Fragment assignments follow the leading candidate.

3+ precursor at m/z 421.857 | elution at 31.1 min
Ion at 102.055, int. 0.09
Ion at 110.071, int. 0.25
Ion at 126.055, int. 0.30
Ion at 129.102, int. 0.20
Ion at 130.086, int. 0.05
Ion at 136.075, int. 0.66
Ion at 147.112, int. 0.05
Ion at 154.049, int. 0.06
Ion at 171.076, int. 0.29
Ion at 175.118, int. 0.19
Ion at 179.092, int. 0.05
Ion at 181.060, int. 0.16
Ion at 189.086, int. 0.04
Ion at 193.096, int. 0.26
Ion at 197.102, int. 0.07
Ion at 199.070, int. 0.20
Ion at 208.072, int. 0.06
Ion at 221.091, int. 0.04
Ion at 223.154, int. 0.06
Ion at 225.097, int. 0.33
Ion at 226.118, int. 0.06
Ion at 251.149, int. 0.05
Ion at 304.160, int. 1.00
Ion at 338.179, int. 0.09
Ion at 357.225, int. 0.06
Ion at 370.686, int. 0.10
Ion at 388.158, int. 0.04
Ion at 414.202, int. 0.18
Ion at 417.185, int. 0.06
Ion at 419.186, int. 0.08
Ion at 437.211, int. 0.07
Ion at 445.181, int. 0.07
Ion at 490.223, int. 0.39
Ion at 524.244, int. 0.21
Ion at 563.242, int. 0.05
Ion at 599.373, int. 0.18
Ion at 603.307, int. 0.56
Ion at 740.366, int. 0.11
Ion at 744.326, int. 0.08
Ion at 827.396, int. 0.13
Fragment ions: 175.118 is y1 +R | 304.160 is y2 +E | 419.186 is y3 +D | 490.223 is y4 +A | 603.307 is y5 +I | 740.366 is y6 +H | 370.686 is y6++ | 827.396 is y7 +S | 414.202 is y7++ | 524.244 is y9++ +GY | 199.070 is b2-H2O | 102.055 is a1 | 189.086 is a2 | 193.096 is internal GY-CO | 197.102 is internal SH-CO | 221.091 is internal GY | 223.154 is internal HI-CO | 225.097 is internal SH | 251.149 is internal HI | 338.179 is internal SHI | 388.158 is internal YSH | 437.211 is internal HIAD | 445.181 is internal GYSH | 110.071 is immonium H | 136.075 is immonium Y
Interpretation: ESGYSHIADER
Certainty: 99%
PTMs: none | Molecular formula: C52H78N16O21 | Calculated monoisotopic mass: 1262.5527 Da | Backbone bonds with an ion: 8 of 10 | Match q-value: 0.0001

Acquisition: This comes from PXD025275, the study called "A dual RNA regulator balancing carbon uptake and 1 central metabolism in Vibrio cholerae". The sample was obtained from Vibrio cholerae O1 biovar El Tor str. N16961. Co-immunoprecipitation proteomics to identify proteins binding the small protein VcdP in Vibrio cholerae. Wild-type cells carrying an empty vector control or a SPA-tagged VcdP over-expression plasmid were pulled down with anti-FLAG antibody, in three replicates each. Experimental condition: material: cell lysate immunoprecipitate; genotype: wild type with SPA-tagged vcdP over-expression plasmid; treatment: anti-FLAG pull-down; medium: LB; time: mid-log phase. The digest was prepared with trypsin. Acquisition details: instrument Q Exactive Plus, fragmentation HCD.